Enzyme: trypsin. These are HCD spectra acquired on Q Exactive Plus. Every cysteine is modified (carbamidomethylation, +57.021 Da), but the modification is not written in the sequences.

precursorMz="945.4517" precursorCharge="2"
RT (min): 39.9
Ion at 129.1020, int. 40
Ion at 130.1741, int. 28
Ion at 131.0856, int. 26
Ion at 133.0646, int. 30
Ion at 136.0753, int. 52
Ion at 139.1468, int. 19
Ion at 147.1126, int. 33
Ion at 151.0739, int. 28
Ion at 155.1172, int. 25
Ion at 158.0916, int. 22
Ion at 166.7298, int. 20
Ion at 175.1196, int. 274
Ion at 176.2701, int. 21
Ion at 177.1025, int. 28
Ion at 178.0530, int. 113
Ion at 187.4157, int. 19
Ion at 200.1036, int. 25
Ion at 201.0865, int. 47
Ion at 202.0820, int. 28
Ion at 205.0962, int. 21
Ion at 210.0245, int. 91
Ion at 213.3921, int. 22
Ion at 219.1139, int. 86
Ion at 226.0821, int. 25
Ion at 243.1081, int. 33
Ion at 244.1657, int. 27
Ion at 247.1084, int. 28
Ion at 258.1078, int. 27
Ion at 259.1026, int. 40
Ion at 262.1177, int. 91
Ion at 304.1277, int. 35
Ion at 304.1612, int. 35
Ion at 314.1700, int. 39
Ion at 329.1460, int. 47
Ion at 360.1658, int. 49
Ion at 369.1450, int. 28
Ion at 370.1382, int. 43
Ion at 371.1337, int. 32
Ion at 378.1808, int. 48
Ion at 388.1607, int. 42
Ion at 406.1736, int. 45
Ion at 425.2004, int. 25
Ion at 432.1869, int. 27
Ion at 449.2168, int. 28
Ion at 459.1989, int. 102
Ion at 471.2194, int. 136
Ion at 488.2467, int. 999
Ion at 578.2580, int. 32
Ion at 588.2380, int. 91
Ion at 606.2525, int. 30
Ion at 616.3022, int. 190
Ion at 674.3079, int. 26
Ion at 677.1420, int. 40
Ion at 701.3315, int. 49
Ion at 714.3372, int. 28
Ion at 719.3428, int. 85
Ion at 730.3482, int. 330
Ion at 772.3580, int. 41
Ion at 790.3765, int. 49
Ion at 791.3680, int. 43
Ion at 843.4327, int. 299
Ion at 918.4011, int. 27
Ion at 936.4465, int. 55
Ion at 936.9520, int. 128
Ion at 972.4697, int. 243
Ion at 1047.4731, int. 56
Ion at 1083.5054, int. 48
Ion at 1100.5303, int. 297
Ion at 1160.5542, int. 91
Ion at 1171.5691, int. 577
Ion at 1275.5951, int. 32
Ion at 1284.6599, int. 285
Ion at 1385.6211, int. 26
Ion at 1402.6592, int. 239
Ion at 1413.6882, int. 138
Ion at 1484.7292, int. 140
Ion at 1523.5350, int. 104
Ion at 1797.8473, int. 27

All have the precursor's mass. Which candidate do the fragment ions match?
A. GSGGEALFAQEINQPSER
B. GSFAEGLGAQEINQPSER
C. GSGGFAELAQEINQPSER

C, namely GSGGFAELAQEINQPSER. Ion types: b and y; matched: 16 for A, 14 for B and 21 for C.

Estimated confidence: 0.99
Assigned peaks: y1-NH3 = 158.0916 | y1 = 175.1196 | internal GF-CO = 177.1025 | internal AQ = 200.1036 | internal AE = 201.0865 | b3 = 202.0820 | internal GF = 205.0962 | internal FA = 219.1139 | internal NQ = 243.1081 | internal QE = 258.1078 | b4 = 259.1026 | internal GGF = 262.1177 | y2 = 304.1612 | internal AEL = 314.1700 | internal AQE = 329.1460 | b5-H2O = 388.1607 | b5 = 406.1736 | b6-H2O = 459.1989 | y4-NH3 = 471.2194 | y4 = 488.2467 | a7 = 578.2580 | b7-H2O = 588.2380 | b7 = 606.2525 | y5 = 616.3022 | b8-H2O = 701.3315 | b8 = 719.3428 | y6 = 730.3482 | b9-H2O = 772.3580 | b9 = 790.3765 | y7 = 843.4327 | precursor-H2O++ = 936.4465 | precursor-NH3++ = 936.9520 | y8 = 972.4697 | b11 = 1047.4731 | y9-NH3 = 1083.5054 | y9 = 1100.5303 | b12 = 1160.5542 | y10 = 1171.5691 | y11 = 1284.6599 | b14-NH3 = 1385.6211 | b14 = 1402.6592 | y12 = 1413.6882 | y13 = 1484.7292